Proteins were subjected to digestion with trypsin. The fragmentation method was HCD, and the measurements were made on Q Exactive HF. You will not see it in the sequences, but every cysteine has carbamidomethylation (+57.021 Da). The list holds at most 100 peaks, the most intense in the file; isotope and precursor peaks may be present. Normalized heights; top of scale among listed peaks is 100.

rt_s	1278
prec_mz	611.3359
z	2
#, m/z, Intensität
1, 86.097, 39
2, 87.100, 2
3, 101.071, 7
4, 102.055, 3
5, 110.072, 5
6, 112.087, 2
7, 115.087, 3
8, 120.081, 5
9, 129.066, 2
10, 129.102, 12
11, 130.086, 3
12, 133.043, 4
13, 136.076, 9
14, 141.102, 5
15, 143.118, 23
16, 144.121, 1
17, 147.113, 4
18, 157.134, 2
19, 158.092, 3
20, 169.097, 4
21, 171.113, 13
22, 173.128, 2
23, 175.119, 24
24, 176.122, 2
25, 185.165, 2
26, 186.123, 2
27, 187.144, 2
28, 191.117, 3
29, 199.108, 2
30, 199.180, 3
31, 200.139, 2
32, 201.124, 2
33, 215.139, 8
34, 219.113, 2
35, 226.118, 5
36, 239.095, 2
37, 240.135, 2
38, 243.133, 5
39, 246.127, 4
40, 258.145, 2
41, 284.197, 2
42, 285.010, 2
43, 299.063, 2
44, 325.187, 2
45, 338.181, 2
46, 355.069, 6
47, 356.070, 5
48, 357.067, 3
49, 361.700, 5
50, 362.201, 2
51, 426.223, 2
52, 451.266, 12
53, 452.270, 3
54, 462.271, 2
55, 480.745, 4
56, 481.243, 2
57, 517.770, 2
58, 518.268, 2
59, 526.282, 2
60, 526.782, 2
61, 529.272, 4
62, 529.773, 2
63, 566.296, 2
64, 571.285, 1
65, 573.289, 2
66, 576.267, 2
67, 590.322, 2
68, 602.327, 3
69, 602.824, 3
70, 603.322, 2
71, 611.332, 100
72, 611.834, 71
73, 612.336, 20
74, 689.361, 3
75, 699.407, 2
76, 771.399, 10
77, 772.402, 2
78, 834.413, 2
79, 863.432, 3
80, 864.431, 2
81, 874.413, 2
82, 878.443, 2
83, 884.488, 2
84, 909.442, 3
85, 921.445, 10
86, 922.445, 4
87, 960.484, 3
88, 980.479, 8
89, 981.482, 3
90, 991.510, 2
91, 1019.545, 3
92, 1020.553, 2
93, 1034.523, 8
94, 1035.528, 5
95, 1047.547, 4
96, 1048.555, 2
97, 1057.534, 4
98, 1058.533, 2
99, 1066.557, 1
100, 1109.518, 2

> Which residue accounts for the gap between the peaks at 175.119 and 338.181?
Gap of 163.062 observed, consistent with residue mass 163.063 for tyrosine (Y).

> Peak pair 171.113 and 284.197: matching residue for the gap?
gap=113.084; residue=leucine or isoleucine (L/I); residue mass=113.084

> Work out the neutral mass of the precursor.
Neutral mass: 1220.657 Da; formula: (m/z − 1.00728) × 2.

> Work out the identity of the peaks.
175.12 y1 | 338.18 y2 | 451.27 y3 | 566.30 y4 | 361.70 y5(2+) | 426.22 y6(2+) | 526.28 y8(2+) | 171.11 b2 | 284.20 b3 | 771.40 b7 | 884.49 b8 | 1047.55 b9 | 158.09 y1-NH3 | 834.41 y6-NH3 | 921.45 y7-NH3 | 1034.52 y8-NH3 | 517.77 y8-NH3(2+) | 143.12 a2 | 1019.55 a9 | 602.33 precursor-H2O(2+) | 611.33 precursor(2+) | 173.13 internal LS-CO | 201.12 internal LS | 86.10 imm. L/I | 102.06 imm. E | 112.09 imm. R-NH3 | 136.08 imm. Y | 87.10 imm. L/I iso1 | 144.12 a2 iso1 | 176.12 y1 iso1 | 362.20 y5(2+) iso1 | 452.27 y3 iso1 | 518.27 y8-NH3(2+) iso1 | 526.78 y8(2+) iso1 | 602.82 precursor-H2O(2+) iso1 | 603.32 precursor-H2O(2+) iso2 | 611.83 precursor(2+) iso1 | 612.34 precursor(2+) iso2 | 772.40 b7 iso1 | 922.45 y7-NH3 iso1 | 1020.55 a9 iso1 | 1035.53 y8-NH3 iso1 | 1048.56 b9 iso1

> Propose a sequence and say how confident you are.
  AVLSERDLYR, probability 99%